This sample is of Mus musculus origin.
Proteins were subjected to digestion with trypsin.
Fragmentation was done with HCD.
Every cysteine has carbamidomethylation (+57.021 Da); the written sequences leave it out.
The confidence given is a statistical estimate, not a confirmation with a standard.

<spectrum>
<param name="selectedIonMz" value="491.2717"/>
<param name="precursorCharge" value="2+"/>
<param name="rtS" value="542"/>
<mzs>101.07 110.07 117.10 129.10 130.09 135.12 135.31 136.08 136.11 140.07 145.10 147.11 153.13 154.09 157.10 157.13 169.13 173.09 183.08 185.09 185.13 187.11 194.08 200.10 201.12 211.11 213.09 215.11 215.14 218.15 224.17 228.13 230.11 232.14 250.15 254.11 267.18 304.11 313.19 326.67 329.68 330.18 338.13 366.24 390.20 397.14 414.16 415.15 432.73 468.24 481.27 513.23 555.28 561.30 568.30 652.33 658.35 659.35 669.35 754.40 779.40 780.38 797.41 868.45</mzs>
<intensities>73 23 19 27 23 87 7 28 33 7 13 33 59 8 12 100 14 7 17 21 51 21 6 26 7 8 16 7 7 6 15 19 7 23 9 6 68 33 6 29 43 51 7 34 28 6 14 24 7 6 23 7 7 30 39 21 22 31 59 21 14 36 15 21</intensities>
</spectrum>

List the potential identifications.
  LAQTSDVNK[+6.0201] (probable, 90%)

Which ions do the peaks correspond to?
a2 at 157.13 | y1-H2O at 135.12 | Imm-Q at 101.07 | y2 at 267.18 | y6 at 669.35 | y1 at 153.13 | b2 at 185.13 | y5 at 568.30 | y7-NH3 at 780.38 | y3 at 366.24 | y1-NH3 at 136.11 | internal TSD at 304.11 | y6-NH3²⁺ at 326.67 | y7-H2O²⁺ at 390.20 | internal AQ at 200.10 | y4 at 481.27 | y8 at 868.45 | y6-NH3 at 652.33 | y7 at 797.41 | y7-H2O at 779.40 | y2-NH3 at 250.15 | internal QT at 230.11 | b3 at 313.19

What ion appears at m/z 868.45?
At m/z 868.45 the ion is y8, which denotes the last 8 residues (AQTSDVNK), charge 1+.

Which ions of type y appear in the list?
y1, y2, y3, y4, y5, y6, y7 and y8.

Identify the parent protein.
Rho GTPase-activating protein 17 (Arhgap17, Q3UIA2), residues 385 to 393.

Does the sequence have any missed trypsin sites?
Missed sites: 0.